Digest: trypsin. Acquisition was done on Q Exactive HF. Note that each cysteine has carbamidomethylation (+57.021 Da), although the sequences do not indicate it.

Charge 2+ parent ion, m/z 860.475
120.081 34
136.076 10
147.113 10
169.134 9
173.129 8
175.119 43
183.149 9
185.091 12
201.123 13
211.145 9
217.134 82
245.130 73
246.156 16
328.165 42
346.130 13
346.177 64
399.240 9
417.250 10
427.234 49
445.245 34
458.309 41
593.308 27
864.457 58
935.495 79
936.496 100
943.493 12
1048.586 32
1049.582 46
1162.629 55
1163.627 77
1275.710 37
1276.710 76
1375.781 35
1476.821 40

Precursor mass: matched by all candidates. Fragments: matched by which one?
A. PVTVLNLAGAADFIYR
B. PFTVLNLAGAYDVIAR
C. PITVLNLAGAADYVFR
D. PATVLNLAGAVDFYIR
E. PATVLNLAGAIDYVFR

Chosen: B (PFTVLNLAGAYDVIAR). In terms of matched b and y ions, the counts are 1 for A, 11 for B, 2 for C, 1 for D and 1 for E.

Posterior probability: 99%
Annotation:
m/z 120.081: immonium F
m/z 136.076: immonium Y
m/z 173.129: internal-TV-CO
m/z 175.119: y1+
m/z 201.123: internal-TV
m/z 217.134: a2+
m/z 245.130: b2+
m/z 246.156: y2+
m/z 328.165: b3-H2O+
m/z 346.177: b3+
m/z 417.250: a4+
m/z 427.234: b4-H2O+
m/z 445.245: b4+
m/z 458.309: y4+
m/z 864.457: y8+
m/z 935.495: y9+
m/z 1048.586: y10+
m/z 1162.629: y11+
m/z 1163.627: y11+ iso1
m/z 1275.710: y12+